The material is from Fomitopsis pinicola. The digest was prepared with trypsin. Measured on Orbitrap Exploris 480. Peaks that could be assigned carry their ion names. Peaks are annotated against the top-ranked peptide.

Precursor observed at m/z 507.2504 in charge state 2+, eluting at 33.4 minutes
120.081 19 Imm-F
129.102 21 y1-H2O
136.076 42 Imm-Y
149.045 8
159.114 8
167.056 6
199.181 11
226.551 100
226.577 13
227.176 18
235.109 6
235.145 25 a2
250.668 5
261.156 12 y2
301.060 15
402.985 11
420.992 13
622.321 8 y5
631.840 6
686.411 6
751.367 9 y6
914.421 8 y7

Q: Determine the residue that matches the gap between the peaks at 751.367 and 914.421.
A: Subtraction gives 163.054, which matches the residue mass of tyrosine (Y) (163.063).

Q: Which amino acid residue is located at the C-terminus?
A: K (lysine).

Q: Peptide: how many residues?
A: The peptide has 8 residues.

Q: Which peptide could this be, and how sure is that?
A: VYEDFVNK
Probability correct: 0.99

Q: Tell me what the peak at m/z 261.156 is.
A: The signal at m/z 261.156 corresponds to y2, namely the last 2 residues (NK), charge 1+.

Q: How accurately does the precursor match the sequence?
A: -0.3 ppm, based on a calculated m/z of 507.2506.